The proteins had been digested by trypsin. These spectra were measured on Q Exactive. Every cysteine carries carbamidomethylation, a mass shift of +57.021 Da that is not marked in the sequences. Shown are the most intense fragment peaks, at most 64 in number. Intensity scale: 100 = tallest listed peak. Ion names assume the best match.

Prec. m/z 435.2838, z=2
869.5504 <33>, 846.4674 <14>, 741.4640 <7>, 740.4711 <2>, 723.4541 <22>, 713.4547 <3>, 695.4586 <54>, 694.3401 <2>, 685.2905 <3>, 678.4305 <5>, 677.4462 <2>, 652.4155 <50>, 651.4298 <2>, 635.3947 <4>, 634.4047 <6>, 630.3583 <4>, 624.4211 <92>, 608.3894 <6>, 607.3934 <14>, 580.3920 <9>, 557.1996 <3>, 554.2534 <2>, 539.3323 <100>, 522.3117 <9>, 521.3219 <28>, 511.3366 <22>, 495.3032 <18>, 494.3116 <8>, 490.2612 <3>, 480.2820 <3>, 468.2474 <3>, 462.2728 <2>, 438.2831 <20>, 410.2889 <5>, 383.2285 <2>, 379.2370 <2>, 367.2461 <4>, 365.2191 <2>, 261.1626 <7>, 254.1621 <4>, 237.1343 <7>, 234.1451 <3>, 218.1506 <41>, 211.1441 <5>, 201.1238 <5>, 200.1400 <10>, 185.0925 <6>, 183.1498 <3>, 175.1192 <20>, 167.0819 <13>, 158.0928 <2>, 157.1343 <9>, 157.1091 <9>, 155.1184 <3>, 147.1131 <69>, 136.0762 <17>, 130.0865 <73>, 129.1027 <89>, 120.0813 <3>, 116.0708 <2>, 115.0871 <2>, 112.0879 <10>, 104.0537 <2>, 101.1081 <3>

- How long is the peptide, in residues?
  8 amino acid residues.

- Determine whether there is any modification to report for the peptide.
  Nope.

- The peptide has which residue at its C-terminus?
  Lysine, written K.

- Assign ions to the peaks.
  y1 147.1131
y2 218.1506
y7 713.4547
b2 254.1621
b3 367.2461
b4 438.2831
b5 539.3323
b6 652.4155
b7 723.4541
y1-H2O 129.1027
y1-NH3 130.0865
y2-H2O 200.1400
y2-NH3 201.1238
b2-NH3 237.1343
b5-H2O 521.3219
b5-H2O(2+) 261.1626
b6-H2O 634.4047
b6-NH3 635.3947
a4 410.2889
a5 511.3366
a6 624.4211
a7 695.4586
int PL-CO 183.1498
int PL 211.1441
int PLAT 383.2285
imm. K 101.1081
imm. R-NH3 112.0879

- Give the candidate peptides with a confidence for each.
  RPLATIAK, near certain, 99%

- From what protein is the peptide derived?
  Protein-glutamate methylesterase/protein-glutamine glutaminase (cheB, A0A0B7GRT4, Treponema phagedenis), residues 270 to 277.

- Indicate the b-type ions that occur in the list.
  b2, b3, b4, b5, b6 and b7.

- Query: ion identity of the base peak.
  Identity of m/z 539.3323: b5 - the first 5 residues (RPLAT), charge 1+.

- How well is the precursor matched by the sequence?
  Against the calculated m/z of 435.2820, the error is +4.1 ppm.